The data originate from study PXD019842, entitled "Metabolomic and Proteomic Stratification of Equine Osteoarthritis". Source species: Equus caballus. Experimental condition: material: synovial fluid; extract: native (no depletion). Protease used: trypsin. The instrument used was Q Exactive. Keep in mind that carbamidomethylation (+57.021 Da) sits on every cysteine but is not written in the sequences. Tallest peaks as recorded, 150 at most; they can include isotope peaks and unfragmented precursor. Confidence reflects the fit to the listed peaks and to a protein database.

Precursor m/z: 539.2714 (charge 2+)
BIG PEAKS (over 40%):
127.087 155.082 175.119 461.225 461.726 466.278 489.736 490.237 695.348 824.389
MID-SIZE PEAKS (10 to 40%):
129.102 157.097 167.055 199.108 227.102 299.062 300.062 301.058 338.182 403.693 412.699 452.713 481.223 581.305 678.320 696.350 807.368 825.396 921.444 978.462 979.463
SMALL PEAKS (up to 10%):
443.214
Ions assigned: {"175.119": "y1 +R", "338.182": "y2 +Y", "466.278": "y3 +K", "581.305": "y4 +D", "695.348": "y5 +N", "824.389": "y6 +E", "412.699": "y6(2+)", "921.444": "y7 +P", "461.225": "y7(2+)", "978.462": "y8 +G", "489.736": "y8(2+)", "157.097": "b2 +VG", "678.320": "y5-17", "807.368": "y6-17", "403.693": "y6-18(2+)", "452.713": "y7-17(2+)", "481.223": "y8-17(2+)", "443.214": "b8-18(2+)", "129.102": "a2", "127.087": "int. GP-28", "155.082": "int. GP", "199.108": "int. PE-28", "227.102": "int. PE", "461.726": "y7(2+) iso1", "490.237": "y8(2+) iso1", "696.350": "y5 iso1", "825.396": "y6 iso1", "979.463": "y8 iso1"}
Shortlist:
- VGPENDKYR | very high, 99%
Mods: none | Chemical formula: C46H72N14O16 | Mass error: +2.9 ppm | Share of listed intensity explained: 93% | Source protein: Fibrinogen gamma chain (FGG, F6W2Y1) | Position in protein: 300-308 | Protein's organism: Equus caballus | Measured neutral mass: 1076.528 Da